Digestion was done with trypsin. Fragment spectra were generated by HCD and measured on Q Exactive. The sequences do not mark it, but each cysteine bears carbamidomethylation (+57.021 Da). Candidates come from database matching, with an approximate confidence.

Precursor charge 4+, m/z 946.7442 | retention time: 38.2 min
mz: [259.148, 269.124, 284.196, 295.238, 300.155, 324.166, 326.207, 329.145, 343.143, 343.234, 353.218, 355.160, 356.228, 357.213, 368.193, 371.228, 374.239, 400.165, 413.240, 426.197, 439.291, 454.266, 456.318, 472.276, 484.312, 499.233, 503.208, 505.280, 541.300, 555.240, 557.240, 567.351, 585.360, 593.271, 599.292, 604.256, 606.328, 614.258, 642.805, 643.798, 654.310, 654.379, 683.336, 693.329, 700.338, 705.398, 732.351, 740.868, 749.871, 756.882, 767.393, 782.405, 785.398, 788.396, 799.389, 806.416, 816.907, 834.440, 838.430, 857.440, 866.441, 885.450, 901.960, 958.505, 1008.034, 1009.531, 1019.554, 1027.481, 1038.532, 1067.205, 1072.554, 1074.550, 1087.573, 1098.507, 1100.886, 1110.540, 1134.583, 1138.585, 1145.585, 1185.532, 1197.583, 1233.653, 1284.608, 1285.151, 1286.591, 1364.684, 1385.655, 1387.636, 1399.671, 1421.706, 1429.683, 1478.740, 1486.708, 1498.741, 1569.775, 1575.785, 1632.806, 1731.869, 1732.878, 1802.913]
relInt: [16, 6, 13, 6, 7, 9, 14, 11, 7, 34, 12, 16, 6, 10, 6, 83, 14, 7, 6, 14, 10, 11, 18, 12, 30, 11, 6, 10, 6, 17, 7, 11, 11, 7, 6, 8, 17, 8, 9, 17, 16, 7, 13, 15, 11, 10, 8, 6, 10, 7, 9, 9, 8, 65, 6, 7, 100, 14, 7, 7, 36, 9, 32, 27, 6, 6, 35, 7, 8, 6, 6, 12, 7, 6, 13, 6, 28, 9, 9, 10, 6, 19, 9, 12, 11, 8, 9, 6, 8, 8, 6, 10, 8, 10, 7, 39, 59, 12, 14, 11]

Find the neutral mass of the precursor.
The value is 3782.948 Da, the product of (m/z − 1.00728) and 4.

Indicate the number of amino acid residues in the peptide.
37 residues.

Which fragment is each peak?
269.12 [internal GPGG], 284.20 [internal GII], 300.16 [internal AEV], 329.15 [internal AQE], 343.14 [internal PGGM], 343.23 [a_4], 353.22 [b_4-H2O], 355.16 [internal PQE], 356.23 [y_3-H2O], 357.21 [y_3-NH3], 371.23 [b_4], 374.24 [y_3], 413.24 [internal AEVI], 426.20 [internal PQEA], 456.32 [a_5], 484.31 [b_5], 505.28 [y_4], 555.24 [internal PQEAE], 557.24 [internal PGGMVD], 567.35 [b_6-H2O], 585.36 [b_6], 606.33 [y_5], 654.31 [internal PQEAEV], 654.38 [b_7-H2O], 705.40 [y_6], 788.40 [y_15++], 816.91 [y_16++], 834.44 [y_7], 857.44 [y_17-H2O++], 866.44 [y_17++], 885.45 [b_17++], 901.96 [y_18++], 1008.03 [y_20++], 1019.55 [y_9], 1067.21 [y_31+++], 1072.55 [y_21++], 1100.89 [y_32+++], 1134.58 [y_10], 1138.59 [y_33+++], 1233.65 [y_11], 1285.15 [y_25++], 1364.68 [y_12], 1421.71 [y_13], 1478.74 [y_14], 1575.79 [y_15], 1632.81 [y_16], 1731.87 [y_17], 1732.88 [y_17 13C], 1802.91 [y_18]

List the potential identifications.
SGIILTSSAQEKPQEAEVIAVGPGGMVDGKEVTMQVK
Match confidence: confident
Could also be: none found